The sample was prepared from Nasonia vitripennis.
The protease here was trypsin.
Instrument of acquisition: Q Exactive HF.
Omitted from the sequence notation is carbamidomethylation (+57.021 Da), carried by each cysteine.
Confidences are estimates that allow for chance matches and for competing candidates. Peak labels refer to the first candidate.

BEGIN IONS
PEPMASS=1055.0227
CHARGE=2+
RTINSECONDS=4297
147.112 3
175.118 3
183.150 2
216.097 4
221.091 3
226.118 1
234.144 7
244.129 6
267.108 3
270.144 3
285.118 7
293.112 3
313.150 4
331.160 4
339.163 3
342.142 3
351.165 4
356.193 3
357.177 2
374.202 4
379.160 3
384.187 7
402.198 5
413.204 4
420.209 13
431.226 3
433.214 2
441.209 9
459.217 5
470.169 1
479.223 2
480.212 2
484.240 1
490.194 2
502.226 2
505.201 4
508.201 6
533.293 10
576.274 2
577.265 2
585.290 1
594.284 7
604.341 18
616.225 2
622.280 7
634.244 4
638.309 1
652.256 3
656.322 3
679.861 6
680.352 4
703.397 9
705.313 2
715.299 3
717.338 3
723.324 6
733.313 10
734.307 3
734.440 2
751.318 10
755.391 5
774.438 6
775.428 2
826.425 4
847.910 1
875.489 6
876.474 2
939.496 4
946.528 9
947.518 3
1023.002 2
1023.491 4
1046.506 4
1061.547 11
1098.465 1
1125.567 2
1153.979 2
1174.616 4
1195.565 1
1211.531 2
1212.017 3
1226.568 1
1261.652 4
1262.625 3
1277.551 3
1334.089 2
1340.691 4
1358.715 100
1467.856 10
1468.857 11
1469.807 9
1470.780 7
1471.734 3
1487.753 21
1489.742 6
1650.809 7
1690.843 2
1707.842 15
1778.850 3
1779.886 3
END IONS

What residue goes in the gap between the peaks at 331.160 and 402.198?
With a residue mass of 71.037, alanine (A) matches the gap of 71.038.

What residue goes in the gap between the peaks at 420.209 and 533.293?
Gap of 113.084 observed, consistent with residue mass 113.084 for leucine or isoleucine (L/I).

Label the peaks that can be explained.
y1+ +K 147.112 | y2+ +S 234.144 | y4+ +GE 420.209 | y5+ +L 533.293 | y7+ +VA 703.397 | y8+ +A 774.438 | y9+ +T 875.489 | y10+ +A 946.528 | y11+ +D 1061.547 | y12+ +L 1174.616 | y13+ +S 1261.652 | y14+ +P 1358.715 | y14++ 679.861 | y15+ +E 1487.753 | y16+ +Y 1650.809 | y17+ +G 1707.842 | y18+ +A 1778.850 | b3+ +SGV 244.129 | b4+ +S 331.160 | b5+ +A 402.198 | b6+ +G 459.217 | b7+ +Y 622.280 | b8+ +E 751.318 | y14-H2O+ 1340.691 | b3-H2O+ 226.118 | b4-H2O+ 313.150 | b5-H2O+ 384.187 | b6-H2O+ 441.209 | b8-H2O+ 733.313 | a5+ 374.202 | a6+ 431.226 | a7+ 594.284 | a8+ 723.324 | p-NH3++ 1046.506 | int SAG 216.097 | int GY 221.091 | int YE 293.112 | int SAGY 379.160 | int PSLD 413.204 | int PSLDA 484.240 | int PSLDAT 585.290

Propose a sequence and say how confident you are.
SGVSAGYEPSLDATAVALGESK (very strong)

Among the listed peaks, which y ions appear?
y1, y2, y4, y5, y7, y8, y9, y10, y11, y12, y13, y14, y15, y16, y17 and y18.

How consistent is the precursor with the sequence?
The calculated m/z is 1055.0209, so the error is +1.7 ppm.

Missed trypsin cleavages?
No.